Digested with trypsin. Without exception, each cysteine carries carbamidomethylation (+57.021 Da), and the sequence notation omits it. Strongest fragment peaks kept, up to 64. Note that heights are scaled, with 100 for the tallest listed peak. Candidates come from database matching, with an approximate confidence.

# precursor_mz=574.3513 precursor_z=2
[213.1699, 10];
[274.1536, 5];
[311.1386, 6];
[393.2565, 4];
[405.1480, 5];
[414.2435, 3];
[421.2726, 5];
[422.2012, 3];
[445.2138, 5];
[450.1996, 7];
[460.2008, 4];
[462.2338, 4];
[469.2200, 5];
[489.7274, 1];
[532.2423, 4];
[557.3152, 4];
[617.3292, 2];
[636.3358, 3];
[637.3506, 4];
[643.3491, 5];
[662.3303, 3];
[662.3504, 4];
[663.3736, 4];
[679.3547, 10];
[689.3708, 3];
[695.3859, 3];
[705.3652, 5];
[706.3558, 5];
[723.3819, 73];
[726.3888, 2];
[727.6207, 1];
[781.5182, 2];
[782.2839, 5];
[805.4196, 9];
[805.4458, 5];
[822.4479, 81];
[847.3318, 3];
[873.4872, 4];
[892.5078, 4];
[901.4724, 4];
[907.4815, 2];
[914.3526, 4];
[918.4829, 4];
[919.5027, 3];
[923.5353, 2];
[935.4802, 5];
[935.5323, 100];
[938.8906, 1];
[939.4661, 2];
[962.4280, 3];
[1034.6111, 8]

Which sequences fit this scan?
{"IVIVSNTFVR": "99%"}

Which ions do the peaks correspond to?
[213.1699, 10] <?>;
[274.1536, 5] <?>;
[311.1386, 6] <?>;
[393.2565, 4] <?>;
[405.1480, 5] <?>;
[414.2435, 3] <?>;
[421.2726, 5] <?>;
[422.2012, 3] <?>;
[445.2138, 5] <?>;
[450.1996, 7] <int SNTF>;
[460.2008, 4] <?>;
[462.2338, 4] <int NTFV>;
[469.2200, 5] <?>;
[489.7274, 1] <?>;
[532.2423, 4] <?>;
[557.3152, 4] <?>;
[617.3292, 2] <?>;
[636.3358, 3] <y5>;
[637.3506, 4] <?>;
[643.3491, 5] <?>;
[662.3303, 3] <?>;
[662.3504, 4] <?>;
[663.3736, 4] <?>;
[679.3547, 10] <?>;
[689.3708, 3] <?>;
[695.3859, 3] <?>;
[705.3652, 5] <y6-H2O>;
[706.3558, 5] <y6-NH3>;
[723.3819, 73] <y6>;
[726.3888, 2] <?>;
[727.6207, 1] <?>;
[781.5182, 2] <?>;
[782.2839, 5] <?>;
[805.4196, 9] <y7-NH3>;
[805.4458, 5] <?>;
[822.4479, 81] <y7>;
[847.3318, 3] <?>;
[873.4872, 4] <?>;
[892.5078, 4] <?>;
[901.4724, 4] <?>;
[907.4815, 2] <?>;
[914.3526, 4] <?>;
[918.4829, 4] <?>;
[919.5027, 3] <?>;
[923.5353, 2] <?>;
[935.4802, 5] <?>;
[935.5323, 100] <y8>;
[938.8906, 1] <?>;
[939.4661, 2] <?>;
[962.4280, 3] <?>;
[1034.6111, 8] <y9>

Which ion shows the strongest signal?
For m/z 935.5323, the assignment is y8: the last 8 residues (IVSNTFVR), charge 1+.